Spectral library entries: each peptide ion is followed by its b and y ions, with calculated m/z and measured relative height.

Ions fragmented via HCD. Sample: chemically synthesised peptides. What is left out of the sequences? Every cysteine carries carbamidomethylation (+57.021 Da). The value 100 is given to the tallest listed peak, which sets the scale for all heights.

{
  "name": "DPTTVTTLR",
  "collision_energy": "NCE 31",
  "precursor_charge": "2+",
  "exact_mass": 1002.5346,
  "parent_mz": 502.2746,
  "mz_values": [175.119, 213.087, 245.653, 288.203, 314.135, 345.711, 389.251, 415.182, 444.761, 490.298, 589.367, 690.414, 716.346, 791.462, 888.515],
  "intensity_values": [47, 36, 1, 7, 25, 1, 19, 7, 13, 78, 84, 100, 1, 65, 1],
  "ion": ["y1", "b2", "y4(2+)", "y2", "b3", "y6(2+)", "y3", "b4", "y8(2+)", "y4", "y5", "y6", "b7", "y7", "y8"]
}

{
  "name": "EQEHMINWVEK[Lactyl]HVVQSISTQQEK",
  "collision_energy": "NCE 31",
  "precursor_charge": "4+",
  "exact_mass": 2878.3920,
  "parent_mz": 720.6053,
  "mz_values": [147.113, 266.640, 276.155, 328.129, 360.680, 404.214, 417.222, 441.692, 461.912, 524.210, 524.767, 532.273, 534.732, 545.252, 578.275, 584.266, 611.298, 633.320, 648.788, 653.984, 655.250, 692.365, 720.352, 720.690, 749.700, 768.334, 792.423, 817.375, 826.069, 833.436, 856.944, 866.909, 882.377, 906.479, 911.769, 916.443, 917.457, 920.468, 980.473, 999.518, 1023.989, 1048.527, 1056.540, 1068.457, 1080.531, 1124.047, 1147.595, 1167.525, 1238.600, 1246.664, 1296.568, 1383.723],
  "intensity_values": [7, 1, 6, 1, 2, 9, 3, 1, 1, 5, 1, 8, 3, 1, 1, 1, 2, 12, 1, 1, 4, 2, 100, 3, 1, 8, 11, 5, 1, 7, 3, 7, 10, 5, 1, 13, 6, 14, 3, 2, 3, 4, 1, 6, 1, 1, 3, 1, 1, 2, 1, 1],
  "ion": ["y1", "y4(2+)", "y2", "b5(2+)", "y6(2+)", "y3", "y7(2+)", "b7(2+)", "y12(3+)", "b4", "y9(2+)", "y4", "b8(2+)", "b12(3+)", "b13(3+)", "b9(2+)", "b14(3+)", "y5", "b10(2+)", "b15(3+)", "b5", "y12(2+)", "y6", "b17(3+)", "b18(3+)", "b6", "y13(2+)", "b12(2+)", "b20(3+)", "y7", "y14(2+)", "b13(2+)", "b7", "y15(2+)", "b22(3+)", "b14(2+)", "y22(3+)", "y8", "b15(2+)", "y16(2+)", "b16(2+)", "y9", "y17(2+)", "b8", "b17(2+)", "b18(2+)", "y10", "b9", "b20(2+)", "y11", "b10", "y12"]
}

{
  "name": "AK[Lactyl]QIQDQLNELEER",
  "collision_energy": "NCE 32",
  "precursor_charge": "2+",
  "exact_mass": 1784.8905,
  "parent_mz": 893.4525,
  "mz_values": [175.119, 272.160, 304.162, 400.219, 433.204, 513.303, 546.288, 637.305, 675.331, 756.389, 789.374, 806.397, 902.458, 1030.516, 1145.543, 1273.602, 1386.686],
  "intensity_values": [47, 100, 20, 81, 11, 14, 13, 1, 13, 14, 20, 5, 14, 9, 27, 19, 5],
  "ion": ["y1", "b2", "y2", "b3", "y3", "b4", "y4", "y10(2+)", "y5", "b6", "y6", "b13(2+)", "y7", "y8", "y9", "y10", "y11"]
}

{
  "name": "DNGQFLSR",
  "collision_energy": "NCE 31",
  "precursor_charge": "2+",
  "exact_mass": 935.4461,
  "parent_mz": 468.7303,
  "mz_values": [175.119, 230.077, 261.655, 262.151, 287.099, 325.685, 375.235, 411.217, 415.157, 522.303, 562.226, 650.362, 707.383, 821.426],
  "intensity_values": [30, 30, 1, 58, 26, 1, 45, 2, 2, 100, 1, 19, 75, 1],
  "ion": ["y1", "b2", "y4(2+)", "y2", "b3", "y5(2+)", "y3", "y7(2+)", "b4", "y4", "b5", "y5", "y6", "y7"]
}

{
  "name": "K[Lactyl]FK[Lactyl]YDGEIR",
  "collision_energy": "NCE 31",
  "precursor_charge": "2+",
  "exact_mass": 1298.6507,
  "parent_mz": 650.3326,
  "mz_values": [175.119, 288.203, 348.192, 417.246, 442.213, 474.267, 476.740, 548.308, 550.275, 589.294, 711.371, 752.357, 826.398, 883.420, 952.473, 1012.462, 1099.542],
  "intensity_values": [27, 36, 30, 4, 1, 49, 5, 31, 7, 32, 2, 70, 2, 1, 100, 1, 33],
  "ion": ["y1", "y2", "b2", "y3", "b6(2+)", "y4", "y7(2+)", "b3", "y8(2+)", "y5", "b4", "y6", "b5", "b6", "y7", "b7", "y8"]
}

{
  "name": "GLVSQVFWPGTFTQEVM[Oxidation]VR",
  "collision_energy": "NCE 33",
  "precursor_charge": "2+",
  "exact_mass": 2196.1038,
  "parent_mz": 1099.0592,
  "mz_values": [171.113, 175.119, 270.181, 485.272, 640.819, 649.334, 878.440, 917.488, 1183.578, 1280.630, 1466.710, 1613.778],
  "intensity_values": [18, 25, 27, 9, 7, 8, 6, 8, 9, 100, 21, 14],
  "ion": ["b2", "y1", "b3", "b5", "y11(2+)", "y5", "y7", "b8", "y10", "y11", "y12", "y13"]
}

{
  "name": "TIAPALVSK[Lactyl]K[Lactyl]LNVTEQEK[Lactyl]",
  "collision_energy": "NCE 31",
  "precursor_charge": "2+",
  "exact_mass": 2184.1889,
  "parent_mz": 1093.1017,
  "mz_values": [215.139, 286.176, 348.177, 383.229, 454.266, 476.235, 567.350, 605.278, 666.419, 706.325, 740.443, 753.451, 809.930, 855.488, 866.472, 919.437, 950.517, 953.567, 986.036, 1032.521, 1153.683, 1232.637, 1266.767, 1432.753, 1479.878, 1519.785, 1618.853, 1731.938, 1802.975, 1900.027],
  "intensity_values": [89, 31, 24, 12, 24, 31, 24, 41, 21, 57, 4, 5, 2, 15, 2, 59, 55, 4, 16, 75, 2, 34, 3, 16, 2, 100, 48, 5, 4, 12],
  "ion": ["b2", "b3", "y2", "b4", "b5", "y3", "b6", "y4", "b7", "y5", "b13(2+)", "b8", "y12(2+)", "b15(2+)", "y13(2+)", "y7", "y15(2+)", "b9", "y16(2+)", "y8", "b10", "y9", "b11", "y10", "b13", "y11", "y12", "y13", "y14", "y15"]
}

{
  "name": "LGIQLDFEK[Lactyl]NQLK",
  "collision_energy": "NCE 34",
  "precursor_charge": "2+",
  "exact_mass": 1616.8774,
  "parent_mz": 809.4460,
  "mz_values": [147.113, 171.113, 260.197, 284.197, 412.255, 502.298, 702.414, 831.457, 978.525, 1093.552, 1206.636, 1334.695, 1358.695],
  "intensity_values": [81, 75, 26, 99, 75, 48, 44, 100, 63, 97, 87, 18, 42],
  "ion": ["y1", "b2", "y2", "b3", "b4", "y4", "y5", "y6", "y7", "y8", "y9", "y10", "b11"]
}

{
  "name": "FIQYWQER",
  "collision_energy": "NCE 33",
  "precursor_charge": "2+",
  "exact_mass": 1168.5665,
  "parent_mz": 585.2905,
  "mz_values": [175.119, 261.160, 304.162, 309.653, 389.218, 432.220, 618.299, 781.363, 909.421, 1022.505],
  "intensity_values": [27, 12, 11, 2, 10, 15, 37, 63, 100, 9],
  "ion": ["y1", "b2", "y2", "y4(2+)", "b3", "y3", "y4", "y5", "y6", "y7"]
}

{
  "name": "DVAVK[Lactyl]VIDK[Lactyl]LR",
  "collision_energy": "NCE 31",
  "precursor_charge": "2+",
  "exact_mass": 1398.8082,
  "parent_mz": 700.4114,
  "mz_values": [175.119, 215.103, 286.140, 288.203, 385.208, 456.755, 488.319, 508.311, 557.845, 585.324, 603.346, 684.393, 716.430, 815.499, 1015.615, 1114.683, 1185.720, 1284.789],
  "intensity_values": [47, 78, 92, 13, 29, 2, 21, 19, 1, 15, 31, 6, 82, 100, 88, 26, 17, 1],
  "ion": ["y1", "b2", "b3", "y2", "b4", "b8(2+)", "y3", "y7(2+)", "y8(2+)", "b5", "y4", "b6", "y5", "y6", "y7", "y8", "y9", "y10"]
}

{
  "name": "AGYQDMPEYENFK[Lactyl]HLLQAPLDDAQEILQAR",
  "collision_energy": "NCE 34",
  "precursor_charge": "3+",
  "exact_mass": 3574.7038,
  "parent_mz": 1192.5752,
  "mz_values": [175.119, 292.129, 487.299, 535.215, 600.383, 928.521, 1043.548, 1158.575, 1368.712, 1439.749],
  "intensity_values": [49, 27, 24, 40, 18, 44, 26, 20, 100, 55],
  "ion": ["y1", "b3", "y4", "b5", "y5", "y8", "y9", "y10", "y12", "y13"]
}

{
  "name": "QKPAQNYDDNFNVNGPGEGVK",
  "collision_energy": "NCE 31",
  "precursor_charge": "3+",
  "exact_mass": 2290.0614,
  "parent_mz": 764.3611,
  "mz_values": [147.113, 246.181, 257.161, 277.158, 293.663, 303.203, 322.174, 334.180, 415.711, 425.251, 432.245, 489.267, 530.738, 553.309, 586.320, 587.760, 643.341, 661.294, 667.352, 718.315, 757.384, 767.850, 830.416, 856.452, 930.419, 945.442, 969.435, 970.495, 1060.469, 1117.564, 1174.512, 1321.581, 1346.634, 1435.624, 1738.767],
  "intensity_values": [48, 7, 2, 3, 2, 28, 1, 1, 1, 6, 10, 6, 3, 4, 48, 8, 64, 16, 6, 6, 100, 3, 1, 35, 3, 6, 3, 46, 7, 4, 3, 7, 2, 2, 1],
  "ion": ["y1", "y2", "b2", "b5(2+)", "y6(2+)", "y3", "y7(2+)", "b6(2+)", "b7(2+)", "b4", "y4", "y5", "b9(2+)", "b5", "y6", "b10(2+)", "y7", "b11(2+)", "b6", "b12(2+)", "y8", "b13(2+)", "b7", "y9", "b17(2+)", "b8", "y18(2+)", "y10", "b9", "y11", "b10", "b11", "y13", "b12", "y16"]
}